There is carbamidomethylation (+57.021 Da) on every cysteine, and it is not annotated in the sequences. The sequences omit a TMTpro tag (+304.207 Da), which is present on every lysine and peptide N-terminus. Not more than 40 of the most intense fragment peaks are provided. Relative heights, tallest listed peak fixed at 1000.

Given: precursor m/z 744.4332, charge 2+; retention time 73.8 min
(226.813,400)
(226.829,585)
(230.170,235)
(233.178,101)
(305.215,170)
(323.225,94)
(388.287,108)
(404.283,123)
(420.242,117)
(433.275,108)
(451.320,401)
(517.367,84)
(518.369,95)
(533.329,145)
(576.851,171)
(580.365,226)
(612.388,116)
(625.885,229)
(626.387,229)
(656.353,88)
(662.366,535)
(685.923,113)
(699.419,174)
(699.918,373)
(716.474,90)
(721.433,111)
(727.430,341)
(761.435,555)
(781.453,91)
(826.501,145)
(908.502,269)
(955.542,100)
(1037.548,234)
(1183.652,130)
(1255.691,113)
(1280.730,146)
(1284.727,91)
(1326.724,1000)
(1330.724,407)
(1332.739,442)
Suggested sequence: S(+27.99)LEVFEK
P(correct): 90%
Theoretical neutral mass: 1486.8528 Da
Bonds covered: 6 of 6
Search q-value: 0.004
Residues whose order the peaks leave open: none
Explained peaks: 305.215 -> intact tag, 420.242 -> b1, 451.320 -> y1, 533.329 -> b2, 580.365 -> y2, 662.366 -> b3, 727.430 -> y3, 761.435 -> b4, 826.501 -> y4, 908.502 -> b5, 955.542 -> y5, 1037.548 -> b6

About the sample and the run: The sample was digested using trypsin. Data acquired on Orbitrap Fusion Lumos.